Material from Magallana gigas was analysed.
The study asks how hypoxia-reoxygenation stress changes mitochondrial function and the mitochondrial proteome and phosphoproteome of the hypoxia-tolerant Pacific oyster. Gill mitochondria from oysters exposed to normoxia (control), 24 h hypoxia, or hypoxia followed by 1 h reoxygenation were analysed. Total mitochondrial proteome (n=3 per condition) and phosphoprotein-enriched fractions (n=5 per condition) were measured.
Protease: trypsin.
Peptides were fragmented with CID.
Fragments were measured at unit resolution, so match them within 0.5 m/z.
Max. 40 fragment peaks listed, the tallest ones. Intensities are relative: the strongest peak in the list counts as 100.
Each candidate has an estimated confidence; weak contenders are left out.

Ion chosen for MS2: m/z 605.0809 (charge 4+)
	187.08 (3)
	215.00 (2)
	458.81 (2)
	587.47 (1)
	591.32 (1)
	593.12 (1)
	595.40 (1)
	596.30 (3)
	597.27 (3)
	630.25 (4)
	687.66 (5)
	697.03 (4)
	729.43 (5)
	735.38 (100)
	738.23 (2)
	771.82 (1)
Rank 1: DVDSLVWKTPEGIEIKPVYTK
P(correct): 90%
Elemental formula: C112H177N25O34
Calculated monoisotopic mass: 2416.2890 Da
Intensity explained: 85%
Cleavages seen: 5 of 20
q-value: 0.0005
Precursor neutral mass: 2416.294 Da
Stretches of unproven order: D1-V2, S4-K8, P10-I15, K16-K21
Peak labels:
- 735.38: y6+
- 687.66: y12++
- 458.81: y12+++
- 738.23: y13++
- 697.03: y18+++
- 215.00: b2+
- 187.08: a2+